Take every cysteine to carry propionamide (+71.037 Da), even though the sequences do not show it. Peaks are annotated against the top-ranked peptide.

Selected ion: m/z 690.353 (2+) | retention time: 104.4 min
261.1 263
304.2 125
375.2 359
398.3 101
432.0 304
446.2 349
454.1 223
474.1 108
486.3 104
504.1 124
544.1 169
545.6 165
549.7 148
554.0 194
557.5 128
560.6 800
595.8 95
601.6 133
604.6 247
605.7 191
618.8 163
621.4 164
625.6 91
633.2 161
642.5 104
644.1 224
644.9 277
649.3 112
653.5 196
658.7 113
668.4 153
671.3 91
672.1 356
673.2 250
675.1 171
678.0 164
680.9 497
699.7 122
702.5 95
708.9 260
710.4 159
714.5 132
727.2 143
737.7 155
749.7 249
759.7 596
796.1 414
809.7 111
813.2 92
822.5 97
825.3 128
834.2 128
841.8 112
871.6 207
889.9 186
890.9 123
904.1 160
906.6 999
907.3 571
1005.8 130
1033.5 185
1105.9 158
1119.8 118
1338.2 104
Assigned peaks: y2 +ER at 304.2; y3 +K at 432.0; y4 +L at 545.6; y6 +DV at 759.7; y7 +F at 906.6; y7^2 at 454.1; y8 +V at 1005.8; y9 +N at 1119.8; y9^2 at 560.6; b2 +ME at 261.1; b3 +N at 375.2; b4 +V at 474.1; b5 +F at 621.4; a4 at 446.2; p-H2O^2 at 680.9
Sequence: MENVFDVLKER (high)
Monoisotopic mass: 1378.6915 Da
Bonds covered: 7 of 10
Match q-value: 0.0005
Residues whose order the peaks leave open: M1-E2, D6-V7, E10-R11

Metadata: Organism of origin: Eubacterium maltosivorans. Recorded for this sample: material: cells; time: late exponential phase. Cleaved with trypsin. Which instrument and fragmentation? LTQ Orbitrap and CID. Fragments were measured at unit resolution, so match them within 0.5 m/z.